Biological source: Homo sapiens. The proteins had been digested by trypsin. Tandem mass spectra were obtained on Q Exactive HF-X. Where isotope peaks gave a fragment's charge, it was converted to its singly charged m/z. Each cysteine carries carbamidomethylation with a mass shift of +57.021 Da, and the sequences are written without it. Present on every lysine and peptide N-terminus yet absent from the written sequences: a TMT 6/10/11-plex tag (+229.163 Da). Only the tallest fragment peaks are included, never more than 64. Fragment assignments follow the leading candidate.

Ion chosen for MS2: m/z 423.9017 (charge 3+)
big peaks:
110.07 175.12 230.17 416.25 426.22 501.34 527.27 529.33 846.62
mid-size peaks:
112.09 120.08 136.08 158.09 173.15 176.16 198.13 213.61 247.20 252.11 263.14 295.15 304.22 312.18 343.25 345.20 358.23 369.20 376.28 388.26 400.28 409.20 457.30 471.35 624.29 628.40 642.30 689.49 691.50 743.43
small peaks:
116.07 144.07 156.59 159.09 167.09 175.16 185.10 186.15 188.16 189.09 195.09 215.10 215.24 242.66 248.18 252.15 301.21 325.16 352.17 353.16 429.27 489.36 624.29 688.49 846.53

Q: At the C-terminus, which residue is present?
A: Arginine, i.e. R.

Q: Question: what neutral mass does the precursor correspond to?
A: The m/z less the proton mass (1.00728), all multiplied by 3, is 1268.683 Da.

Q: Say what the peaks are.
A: y1 +R = 175.12 | y2 +H = 312.18 | y2^2 = 156.59 | y3 +G = 369.20 | y3^2 = 185.10 | y4 +G = 426.22 | y4^2 = 213.61 | y5 +T = 527.27 | y6 +D = 642.30 | b1 +W = 416.25 | b2 +L = 529.33 | b3 +V = 628.40 | b4 +D = 743.43 | y1-17 = 158.09 | y2-17 = 295.15 | y3-17 = 352.17 | y4-17 = 409.20 | y6-18 = 624.29 | a1 = 388.26 | a2 = 501.34 | internal GH-28 = 167.09 | internal GH = 195.09 | internal VD = 215.10 | internal GGH = 252.11 | internal TGGH = 353.16 | imm. H = 110.07 | imm. R-17 = 112.09 | imm. W = 159.09 | tag ion = 230.17

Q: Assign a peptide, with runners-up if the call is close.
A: WLVDTGGHR - firm, 99%

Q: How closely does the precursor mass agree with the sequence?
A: The mass error is +0.3 ppm, as the calculated m/z is 423.9016.